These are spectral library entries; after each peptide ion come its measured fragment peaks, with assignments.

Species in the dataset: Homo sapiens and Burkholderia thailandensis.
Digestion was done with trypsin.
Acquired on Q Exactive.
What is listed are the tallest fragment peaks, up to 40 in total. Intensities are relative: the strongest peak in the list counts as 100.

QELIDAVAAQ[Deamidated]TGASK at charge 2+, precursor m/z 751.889
101.072 20 a1
120.081 23
129.103 29 y1-H2O
136.076 20
147.113 26 y1
173.129 70
175.120 30
185.165 51
199.180 20
201.124 40
213.160 36
230.114 31 a2
240.098 31 b2-H2O
241.081 17 b2-NH3
242.150 23 int(AVA)
258.109 68 b2
353.182 24 b3-H2O
354.167 34 b3-NH3
362.206 21 y4
371.192 67 b3
439.255 17
463.255 25 y5
467.252 20 b4-NH3
582.278 23 b5-NH3
592.297 21 y6
626.276 20
653.319 20 b6-NH3
663.328 38 y7
734.367 96 y8
742.884 78 p-H2O++
743.387 83 p-NH3++
799.455 81
833.436 38 y9
904.479 51 y10
951.481 35
973.460 19
1019.503 100 y11
1132.584 41 y12
1245.680 32 y13
1302.636 22
Confidence: 0.99

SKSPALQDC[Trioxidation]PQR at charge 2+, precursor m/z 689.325
129.102 29
169.097 3 int(PA)
171.113 4
175.119 41 y1
198.124 5 b2-H2O
216.134 28 b2
244.129 4
256.128 3 int(SPA)
285.155 4 b3-H2O
286.150 5 y2-NH3
303.168 15 b3
329.182 4
365.191 5
369.215 3 int(SPAL)
382.222 3 y3-H2O
383.202 12 y3-NH3
400.230 100 y3
410.241 3 int(PALQ)
453.246 3 b5-H2O
471.254 4 b5
525.272 3
533.215 3 y4-H2O
551.223 13 y4
566.327 3 b6-H2O
568.311 4
584.338 5 b6
619.044 3
619.143 4
666.252 4 y5
680.311 2 p-H2O++
712.398 4 b7
776.297 3 y6-H2O
777.285 4 y6-NH3
827.423 6 b8
870.469 16
896.439 5
907.400 7 y7
978.423 6 b9
1075.484 12 b10
1162.513 6 y10
Confidence: 0.90